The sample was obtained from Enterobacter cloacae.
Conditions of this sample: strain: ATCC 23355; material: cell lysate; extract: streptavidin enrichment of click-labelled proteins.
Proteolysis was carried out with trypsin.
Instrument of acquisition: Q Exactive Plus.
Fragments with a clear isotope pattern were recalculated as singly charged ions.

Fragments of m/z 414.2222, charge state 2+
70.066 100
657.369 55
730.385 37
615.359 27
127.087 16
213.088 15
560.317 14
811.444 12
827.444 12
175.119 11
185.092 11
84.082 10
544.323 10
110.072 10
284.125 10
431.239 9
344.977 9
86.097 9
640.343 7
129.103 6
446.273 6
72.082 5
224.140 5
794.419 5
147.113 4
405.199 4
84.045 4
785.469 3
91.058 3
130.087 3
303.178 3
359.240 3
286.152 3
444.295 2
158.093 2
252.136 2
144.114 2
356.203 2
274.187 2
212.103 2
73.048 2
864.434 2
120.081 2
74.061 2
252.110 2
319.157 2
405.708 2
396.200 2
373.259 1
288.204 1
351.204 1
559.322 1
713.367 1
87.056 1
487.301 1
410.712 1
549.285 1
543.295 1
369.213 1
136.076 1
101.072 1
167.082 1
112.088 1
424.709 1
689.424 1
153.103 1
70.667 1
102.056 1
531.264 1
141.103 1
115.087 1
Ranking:
* PDALQQR, 0.99
Molecular formula: C34H58N12O12
Error: +0.2 ppm
Bonds covered: 6 of 6
Peak identities: 175.119: y1, 303.178: y2, 431.239: y3, 544.323: y4, 615.359: y5, 730.385: y6, 213.088: b2, 284.125: b3, 158.093: y1-NH3, 286.152: y2-NH3, 185.092: a2, 405.708: precursor-NH3^2+, 827.444: precursor, 70.066: P immonium, 84.045: Q-NH3 immonium, 86.097: L/I immonium, 101.072: Q immonium, 112.088: R-NH3 immonium